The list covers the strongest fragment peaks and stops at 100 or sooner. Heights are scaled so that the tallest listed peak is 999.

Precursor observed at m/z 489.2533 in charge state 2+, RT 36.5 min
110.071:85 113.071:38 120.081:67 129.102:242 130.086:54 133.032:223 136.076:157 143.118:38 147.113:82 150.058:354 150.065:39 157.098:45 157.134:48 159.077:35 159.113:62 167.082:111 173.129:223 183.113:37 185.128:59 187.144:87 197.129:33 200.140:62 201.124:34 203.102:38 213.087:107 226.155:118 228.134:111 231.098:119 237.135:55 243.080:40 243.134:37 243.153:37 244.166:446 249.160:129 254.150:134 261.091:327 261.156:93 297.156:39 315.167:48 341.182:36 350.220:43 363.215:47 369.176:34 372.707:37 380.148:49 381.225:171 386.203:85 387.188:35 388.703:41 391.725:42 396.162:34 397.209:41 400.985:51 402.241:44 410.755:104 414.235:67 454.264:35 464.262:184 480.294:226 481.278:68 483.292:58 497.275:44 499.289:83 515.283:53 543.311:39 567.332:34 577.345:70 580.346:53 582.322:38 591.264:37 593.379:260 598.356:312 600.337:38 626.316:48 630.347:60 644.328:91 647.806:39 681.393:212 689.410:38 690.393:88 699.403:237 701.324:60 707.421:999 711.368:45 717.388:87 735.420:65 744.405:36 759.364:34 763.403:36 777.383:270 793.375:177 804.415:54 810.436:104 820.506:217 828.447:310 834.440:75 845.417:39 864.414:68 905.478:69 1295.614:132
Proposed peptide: LAKGEVTEM (prob. 99%)
PTMs: none
Theoretical neutral mass: 976.4899 Da
Precursor error: +2.2 ppm
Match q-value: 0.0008
Source protein: Signal peptide peptidase (HM13, Q8TCT9)
Residues: 335-343
Organism: Homo sapiens
Observed mass: 976.492 Da
Order taken from the database: K3-E5
Identified fragments:
m/z 150.058: y1
m/z 157.134: a2
m/z 185.128: b2
m/z 261.091: y2-H2O
m/z 297.156: internal-KGE-H2O
m/z 315.167: internal-KGE
m/z 380.148: y3
m/z 387.188: internal-GEVT
m/z 414.235: internal-KGEV
m/z 481.278: b5-H2O
m/z 499.289: b5
m/z 580.346: b6-H2O
m/z 598.356: b6
m/z 681.393: b7-H2O
m/z 699.403: b7
m/z 793.375: y7
m/z 810.436: b8-H2O
m/z 828.447: b8
m/z 864.414: y8
Likely co-fragmented peptide: GTINIVHPK, 2+, precursor 489.79. Ions: y1 147.113, b2 159.077, y2 244.166, y3 381.225, b4 386.203, y4 480.294, y5 593.379, y6 707.421, y7 820.506

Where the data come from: Species: Homo sapiens. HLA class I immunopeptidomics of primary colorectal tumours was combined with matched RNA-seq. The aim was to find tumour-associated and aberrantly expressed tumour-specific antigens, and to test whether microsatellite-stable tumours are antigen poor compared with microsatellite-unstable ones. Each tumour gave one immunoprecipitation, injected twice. Sample details: material: primary tumor tissue (colon); clinical group: colorectal adenocarcinoma; extract: HLA class I peptides (W6/32 immunoprecipitation). The peptides went into the measurement without being digested by a protease. For these measurements the instrument was Orbitrap Ascend.